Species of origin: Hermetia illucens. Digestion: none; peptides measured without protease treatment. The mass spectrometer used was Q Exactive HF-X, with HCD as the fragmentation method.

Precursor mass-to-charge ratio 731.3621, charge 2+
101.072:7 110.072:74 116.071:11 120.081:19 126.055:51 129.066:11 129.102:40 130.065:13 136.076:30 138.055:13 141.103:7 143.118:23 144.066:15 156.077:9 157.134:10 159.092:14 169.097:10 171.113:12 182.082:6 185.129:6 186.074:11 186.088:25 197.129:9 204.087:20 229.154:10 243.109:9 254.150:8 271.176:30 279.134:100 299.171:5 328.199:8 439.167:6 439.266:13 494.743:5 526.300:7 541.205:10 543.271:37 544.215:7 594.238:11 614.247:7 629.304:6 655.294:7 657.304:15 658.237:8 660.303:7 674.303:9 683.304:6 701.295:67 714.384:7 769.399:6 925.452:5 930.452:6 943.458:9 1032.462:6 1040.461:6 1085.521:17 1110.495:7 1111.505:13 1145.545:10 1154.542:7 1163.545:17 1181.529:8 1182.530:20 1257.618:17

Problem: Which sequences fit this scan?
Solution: GAGLGYSSGWSHGLI (confidence 99%)

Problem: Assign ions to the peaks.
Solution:
mz,ion
439.266,y4
526.300,y5
769.399,y7
943.458,y9
1163.545,y11
129.066,b2
186.088,b3
299.171,b4
925.452,y9-H2O
1145.545,y11-H2O
101.072,a2
271.176,a4
110.072,H immonium
136.076,Y immonium
159.092,W immonium

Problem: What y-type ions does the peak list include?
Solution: y4, y5, y7, y9 and y11.

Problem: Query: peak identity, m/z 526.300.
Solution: What appears at m/z 526.300 is y5, namely the last 5 residues (SHGLI), charge 1+.

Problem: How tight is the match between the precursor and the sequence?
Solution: The deviation from the calculated m/z of 731.3597 is +3.3 ppm.